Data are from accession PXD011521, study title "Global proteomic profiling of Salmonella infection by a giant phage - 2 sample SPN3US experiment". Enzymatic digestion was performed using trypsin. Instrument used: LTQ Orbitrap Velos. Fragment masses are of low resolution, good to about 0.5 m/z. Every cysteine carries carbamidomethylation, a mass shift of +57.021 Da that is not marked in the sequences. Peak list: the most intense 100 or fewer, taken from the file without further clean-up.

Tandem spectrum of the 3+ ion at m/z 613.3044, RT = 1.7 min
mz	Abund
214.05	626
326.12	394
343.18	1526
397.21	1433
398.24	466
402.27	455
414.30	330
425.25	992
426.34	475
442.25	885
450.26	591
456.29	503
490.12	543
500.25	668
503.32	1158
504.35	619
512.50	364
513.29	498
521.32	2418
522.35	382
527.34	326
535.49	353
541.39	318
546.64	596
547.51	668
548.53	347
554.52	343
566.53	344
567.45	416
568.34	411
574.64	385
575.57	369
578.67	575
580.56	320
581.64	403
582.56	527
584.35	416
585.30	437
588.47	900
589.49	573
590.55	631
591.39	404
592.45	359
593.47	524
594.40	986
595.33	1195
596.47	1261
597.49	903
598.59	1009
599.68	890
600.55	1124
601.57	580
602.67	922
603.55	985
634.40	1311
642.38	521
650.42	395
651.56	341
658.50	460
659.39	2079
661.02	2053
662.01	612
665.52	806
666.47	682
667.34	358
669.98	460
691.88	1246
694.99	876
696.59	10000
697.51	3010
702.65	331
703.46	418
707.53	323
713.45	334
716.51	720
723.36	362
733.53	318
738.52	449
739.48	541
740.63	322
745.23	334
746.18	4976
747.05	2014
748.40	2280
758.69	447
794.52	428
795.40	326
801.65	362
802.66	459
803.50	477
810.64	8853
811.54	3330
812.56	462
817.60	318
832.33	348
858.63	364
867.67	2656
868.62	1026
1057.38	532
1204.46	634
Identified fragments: 450.26 y3+ | 521.32 y4+ | 634.40 y5+ | 598.59 y10++ | 691.88 y12++ | 748.40 y13++ | 343.18 b4+ | 456.29 b5+ | 513.29 b6+ | 642.38 b7+ | 713.45 b8+ | 1057.38 b11+ | 1204.46 b12+ | 602.67 b12++ | 659.39 b13++ | 694.99 b14++ | 503.32 y4-H2O+ | 522.35 y4+ M+1
Likeliest peptide: DGGIIGEATQDFIAQFR [90%]
Modified residues: none; Calculated monoisotopic mass: 1836.9006 Da; Intensity explained: 20%; Bond coverage: 9 of 16; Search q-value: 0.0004